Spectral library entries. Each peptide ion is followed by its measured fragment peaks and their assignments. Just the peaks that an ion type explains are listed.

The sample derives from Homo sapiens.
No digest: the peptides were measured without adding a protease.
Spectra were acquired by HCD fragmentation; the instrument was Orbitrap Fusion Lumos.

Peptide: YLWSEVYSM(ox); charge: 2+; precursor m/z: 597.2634
1. m/z = 253.085 intensity = 100 ann = y2
2. m/z = 166.053 intensity = 72 ann = y1
3. m/z = 136.076 intensity = 72 ann = Imm-Y
4. m/z = 249.160 intensity = 52 ann = a2
5. m/z = 159.092 intensity = 35 ann = Imm-W
6. m/z = 416.148 intensity = 33 ann = y3
7. m/z = 277.155 intensity = 23 ann = b2
8. m/z = 189.087 intensity = 15 ann = y2-CH4SO
9. m/z = 235.075 intensity = 12 ann = y2-H2O
10. m/z = 316.150 intensity = 12 ann = SEV internal
11. m/z = 398.137 intensity = 12 ann = y3-H2O
12. m/z = 229.118 intensity = 9 ann = EV internal
13. m/z = 661.299 intensity = 8 ann = b5-H2O
14. m/z = 515.215 intensity = 8 ann = y4
15. m/z = 479.214 intensity = 8 ann = SEVY internal
16. m/z = 201.124 intensity = 7 ann = EV-CO internal
ID confidence: 0.99

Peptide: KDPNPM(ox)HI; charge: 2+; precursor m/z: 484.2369
1. m/z = 724.344 intensity = 100 ann = y6
2. m/z = 513.249 intensity = 72 ann = y4
3. m/z = 660.346 intensity = 60 ann = y6-CH4SO
4. m/z = 226.118 intensity = 48 ann = b2-H2O
5. m/z = 244.129 intensity = 46 ann = b2
6. m/z = 452.238 intensity = 42 ann = parent-CH4SO^2+
7. m/z = 269.161 intensity = 36 ann = y2
8. m/z = 362.676 intensity = 25 ann = y6^2+
9. m/z = 449.250 intensity = 24 ann = y4-CH4SO
10. m/z = 839.370 intensity = 23 ann = y7
11. m/z = 110.071 intensity = 23 ann = Imm-H
12. m/z = 699.312 intensity = 21 ann = b6
13. m/z = 212.103 intensity = 18 ann = PN internal
14. m/z = 227.103 intensity = 18 ann = b2-NH3
15. m/z = 418.689 intensity = 15 ann = b7^2+
16. m/z = 593.251 intensity = 15 ann = PNPM(ox)H internal
17. m/z = 775.374 intensity = 15 ann = y7-CH4SO
18. m/z = 635.314 intensity = 12 ann = b6-CH4SO
19. m/z = 455.224 intensity = 11 ann = b4
20. m/z = 627.289 intensity = 11 ann = y5
21. m/z = 475.724 intensity = 10 ann = parent-NH3^2+
22. m/z = 330.676 intensity = 9 ann = y6-CH4SO^2+
23. m/z = 836.369 intensity = 9 ann = b7
24. m/z = 184.108 intensity = 7 ann = PN-CO internal
25. m/z = 495.238 intensity = 7 ann = y4-H2O
26. m/z = 456.192 intensity = 7 ann = PNPM(ox) internal
27. m/z = 382.154 intensity = 7 ann = PM(ox)H internal
28. m/z = 563.293 intensity = 6 ann = y5-CH4SO
29. m/z = 245.095 intensity = 6 ann = PM(ox) internal
ID confidence: 0.99